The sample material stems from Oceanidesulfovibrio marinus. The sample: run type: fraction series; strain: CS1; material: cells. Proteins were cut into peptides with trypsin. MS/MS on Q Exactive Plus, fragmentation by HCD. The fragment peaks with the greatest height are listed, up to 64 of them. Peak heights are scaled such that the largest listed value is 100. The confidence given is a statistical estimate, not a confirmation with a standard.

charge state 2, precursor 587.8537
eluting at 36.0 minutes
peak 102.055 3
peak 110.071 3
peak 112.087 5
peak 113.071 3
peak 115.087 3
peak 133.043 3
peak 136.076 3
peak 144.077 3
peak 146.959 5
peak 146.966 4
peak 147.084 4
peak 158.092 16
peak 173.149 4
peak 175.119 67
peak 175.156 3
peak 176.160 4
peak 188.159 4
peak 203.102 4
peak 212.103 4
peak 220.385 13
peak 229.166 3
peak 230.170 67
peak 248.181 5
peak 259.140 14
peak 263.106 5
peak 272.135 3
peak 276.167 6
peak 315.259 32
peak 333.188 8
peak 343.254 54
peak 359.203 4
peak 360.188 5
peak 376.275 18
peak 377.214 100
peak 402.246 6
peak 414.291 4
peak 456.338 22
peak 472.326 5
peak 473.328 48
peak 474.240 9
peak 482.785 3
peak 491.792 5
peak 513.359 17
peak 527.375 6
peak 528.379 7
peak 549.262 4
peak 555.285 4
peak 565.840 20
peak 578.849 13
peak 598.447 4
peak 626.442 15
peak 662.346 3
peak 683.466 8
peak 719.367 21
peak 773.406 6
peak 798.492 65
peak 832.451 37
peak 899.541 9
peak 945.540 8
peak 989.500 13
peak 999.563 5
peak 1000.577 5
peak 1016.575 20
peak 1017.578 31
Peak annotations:
mz,ion
377.21,y3
175.12,y1
230.17,whole tag
798.49,b6
343.25,b1
832.45,y8
315.26,a1
456.34,b2
719.37,y7
513.36,b3
158.09,y1-NH3
626.44,b4
259.14,y2-NH3
578.85,precursor-H2O++
899.54,b7
683.47,b5
276.17,y2
360.19,y7++
112.09,imm R-NH3
549.26,y5
598.45,a4
203.10,int(TT)
359.20,y3-H2O
662.35,y6
Rank 1: [TMT6plex]-ILGLGDTTR, very high, 99%
Modifications: a TMT 6/10/11-plex tag on the N-terminus; Calculated mass: 1173.6920 Da; Precursor mass error: +0.7 ppm; Explained intensity: 65%; Backbone bonds with an ion: 8 of 8; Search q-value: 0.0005; Source protein: GDP-mannose 4,6-dehydratase (gmd, A0ABX6NAJ8); Location: 118-126; Taxon: Oceanidesulfovibrio marinus; Observed mass: 1173.693 Da; Residues the ladder does not order: none